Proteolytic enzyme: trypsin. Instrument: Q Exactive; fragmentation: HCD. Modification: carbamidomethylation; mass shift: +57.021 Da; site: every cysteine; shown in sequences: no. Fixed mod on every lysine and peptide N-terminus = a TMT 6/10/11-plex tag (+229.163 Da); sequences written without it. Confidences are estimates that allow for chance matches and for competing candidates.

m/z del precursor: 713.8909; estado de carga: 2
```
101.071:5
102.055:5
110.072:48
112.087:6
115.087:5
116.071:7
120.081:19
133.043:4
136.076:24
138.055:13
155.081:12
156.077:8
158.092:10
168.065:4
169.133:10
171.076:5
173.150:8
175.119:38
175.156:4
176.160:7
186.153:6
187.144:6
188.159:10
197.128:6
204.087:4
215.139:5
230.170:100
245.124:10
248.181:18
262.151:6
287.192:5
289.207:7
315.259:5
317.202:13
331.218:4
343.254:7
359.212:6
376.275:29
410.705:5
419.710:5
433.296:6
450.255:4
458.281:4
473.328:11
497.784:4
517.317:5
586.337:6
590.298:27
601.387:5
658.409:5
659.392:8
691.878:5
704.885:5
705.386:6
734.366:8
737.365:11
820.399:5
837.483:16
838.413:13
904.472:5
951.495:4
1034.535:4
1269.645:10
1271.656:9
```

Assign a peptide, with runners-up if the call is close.
SGTDFTLTISR (secure, 99%)

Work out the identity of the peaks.
112.09 (imm. R-NH3), 120.08 (imm. F), 158.09 (y1-NH3), 175.12 (y1), 230.17 (intact tag), 245.12 (y2-NH3), 262.15 (y2), 289.21 (a1), 317.20 (b1), 590.30 (b4), 704.89 (parent-H2O++), 705.39 (parent-H2O++ M+1), 737.37 (b5), 820.40 (b6-H2O), 837.48 (y7), 838.41 (b6), 951.50 (b7), 1034.54 (b8-H2O)

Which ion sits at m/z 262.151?
The signal at m/z 262.151 is annotated y2: the last 2 residues (SR), charge 1+.

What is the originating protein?
Immunoglobulin kappa variable 3D-20 (IGKV3D-20, A0A0C4DH25), residues 88 to 98; it is shared, with other genes numbering 1.

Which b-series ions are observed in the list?
b1, b4, b5, b6 and b7.